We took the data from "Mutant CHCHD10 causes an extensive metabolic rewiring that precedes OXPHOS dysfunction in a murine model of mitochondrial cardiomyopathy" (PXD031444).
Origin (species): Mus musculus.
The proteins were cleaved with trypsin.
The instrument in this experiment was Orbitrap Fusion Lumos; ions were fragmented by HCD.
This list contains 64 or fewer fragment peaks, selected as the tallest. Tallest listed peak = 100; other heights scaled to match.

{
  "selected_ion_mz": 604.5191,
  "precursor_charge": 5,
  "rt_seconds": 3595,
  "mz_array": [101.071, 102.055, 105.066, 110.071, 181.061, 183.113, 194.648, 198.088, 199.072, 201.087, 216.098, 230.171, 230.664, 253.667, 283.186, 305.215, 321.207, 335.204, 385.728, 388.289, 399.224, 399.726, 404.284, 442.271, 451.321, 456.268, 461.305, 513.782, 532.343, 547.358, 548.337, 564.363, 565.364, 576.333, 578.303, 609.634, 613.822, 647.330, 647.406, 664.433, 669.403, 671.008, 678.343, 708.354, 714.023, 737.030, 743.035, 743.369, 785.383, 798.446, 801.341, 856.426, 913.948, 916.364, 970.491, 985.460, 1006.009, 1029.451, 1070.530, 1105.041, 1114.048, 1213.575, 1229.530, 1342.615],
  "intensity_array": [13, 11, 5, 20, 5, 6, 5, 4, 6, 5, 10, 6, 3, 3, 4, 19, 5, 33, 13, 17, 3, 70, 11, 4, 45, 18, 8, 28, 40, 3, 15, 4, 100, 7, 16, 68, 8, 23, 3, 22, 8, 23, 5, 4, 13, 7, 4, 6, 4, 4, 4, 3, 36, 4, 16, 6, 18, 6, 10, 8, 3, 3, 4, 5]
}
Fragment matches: y_1 451.32 | y_2 565.36 | y_2^2+ 283.19 | y_3 664.43 | b_1 404.28 | b_2 532.34 | b_3 669.40 | b_3^2+ 335.20 | b_4 798.45 | b_4^2+ 399.73 | b_5^2+ 456.27 | b_6^2+ 513.78 | b_7^2+ 578.30 | b_8^2+ 613.82 | b_9^2+ 678.34 | b_13^2+ 913.95 | b_13^3+ 609.63 | b_14^2+ 970.49 | b_14^3+ 647.33 | b_15^2+ 1006.01 | b_15^3+ 671.01 | b_16^2+ 1070.53 | b_16^3+ 714.02 | b_17^2+ 1114.05 | b_17^3+ 743.04 | y_2-NH3 548.34 | y_3-NH3 647.41 | b_17-H2O^2+ 1105.04 | int(SQ-H2O) 198.09 | int(EA) 201.09 | int(SQ) 216.10 | Q immonium 101.07 | E immonium 102.06 | H immonium 110.07 | intact tag 305.22 | b_17^3+ isotope 743.37
Candidates: {"[TMTpro]-VQHELDEAEERADIAESQVNK[TMTpro]": "confident"}
Modified residues: a TMTpro tag on the N-terminus and a TMTpro tag on K21
Chemical formula: C115[13C]14H210N32[15N]4O46
Monoisotopic mass: 3017.5551 Da
Mass error: +1.3 ppm
Explained intensity: 83%
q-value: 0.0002
Order taken from the database: E10-D13